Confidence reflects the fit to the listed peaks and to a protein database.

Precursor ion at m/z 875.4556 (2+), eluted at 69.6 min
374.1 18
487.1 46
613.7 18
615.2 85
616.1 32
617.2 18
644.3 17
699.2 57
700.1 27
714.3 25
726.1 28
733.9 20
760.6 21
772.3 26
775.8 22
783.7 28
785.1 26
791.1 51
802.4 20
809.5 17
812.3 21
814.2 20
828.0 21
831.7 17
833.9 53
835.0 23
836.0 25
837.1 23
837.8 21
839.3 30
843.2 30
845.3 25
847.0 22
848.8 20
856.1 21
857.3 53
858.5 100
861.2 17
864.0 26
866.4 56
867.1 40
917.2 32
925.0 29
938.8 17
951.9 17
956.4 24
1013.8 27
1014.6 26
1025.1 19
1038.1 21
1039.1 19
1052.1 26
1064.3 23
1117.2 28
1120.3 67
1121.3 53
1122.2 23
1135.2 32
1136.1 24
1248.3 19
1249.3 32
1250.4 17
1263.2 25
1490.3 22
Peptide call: AIDTTGAGDSFVGALLNK
Conf.: 99%
Close rivals: none close
Mods: none
Error: +1.2 ppm
Matched intensity: 32%
Bonds covered: 7 of 17
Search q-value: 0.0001
Assigned peaks: 374.1 y3, 487.1 y4, 615.2 y6, 616.1 y6 isotope, 714.3 y7, 843.2 y8-H2O, 861.2 y8, 866.4 parent-H2O++, 867.1 parent-NH3++, 1117.2 b12-H2O, 1120.3 y11, 1121.3 y11 isotope, 1135.2 b12, 1136.1 b12 isotope, 1248.3 y13, 1263.2 b14

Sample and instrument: Proteins were subjected to digestion with trypsin. Spectra were acquired by CID fragmentation. MS2 resolution: low (0.5 m/z tolerance).